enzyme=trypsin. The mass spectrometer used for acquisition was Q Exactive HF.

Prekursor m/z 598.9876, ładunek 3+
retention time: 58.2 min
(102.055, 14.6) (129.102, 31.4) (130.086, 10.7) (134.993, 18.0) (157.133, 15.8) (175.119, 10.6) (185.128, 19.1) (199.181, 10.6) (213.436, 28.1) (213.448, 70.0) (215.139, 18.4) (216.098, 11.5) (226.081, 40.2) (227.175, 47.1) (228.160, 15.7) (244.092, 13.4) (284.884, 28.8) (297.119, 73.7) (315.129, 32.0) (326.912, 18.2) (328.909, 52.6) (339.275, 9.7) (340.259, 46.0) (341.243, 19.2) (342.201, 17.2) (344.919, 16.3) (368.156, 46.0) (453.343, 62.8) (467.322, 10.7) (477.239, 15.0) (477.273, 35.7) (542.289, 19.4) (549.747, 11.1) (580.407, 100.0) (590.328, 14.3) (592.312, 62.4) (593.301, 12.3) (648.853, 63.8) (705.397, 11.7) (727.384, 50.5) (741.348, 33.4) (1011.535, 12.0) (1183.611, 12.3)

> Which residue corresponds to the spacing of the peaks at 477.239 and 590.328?
The gap amounts to 113.089; the matching residue is leucine or isoleucine (L/I) at residue mass 113.084.

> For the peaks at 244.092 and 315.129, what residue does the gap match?
Here the gap is 71.037, a match for alanine (A) with its residue mass of 71.037.

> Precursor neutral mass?
1793.941 Da, where the mass equals 3 times (m/z − 1.00728).

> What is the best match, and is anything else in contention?
ENAALLTANGLHLSQSR
Confidence: 99%

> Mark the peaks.
mz,ion
297.119,b3-H2O+
648.853,y12++
592.312,y11++
727.384,y6+
368.156,b4-H2O+
226.081,b2-H2O+
315.129,b3+
477.239,y4+
102.055,a1+
590.328,y5+
244.092,b2+
1183.611,y11+
1011.535,y9+
705.397,y13++
216.098,a2+
175.119,y1+

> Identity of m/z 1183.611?
Ion: y11+. m/z: 1183.611. Corresponds to the last 11 residues (TANGLHLSQSR), charge 1+.

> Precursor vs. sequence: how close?
The m/z should be 598.9867 in theory, so the error is +1.4 ppm.

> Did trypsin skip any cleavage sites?
None present.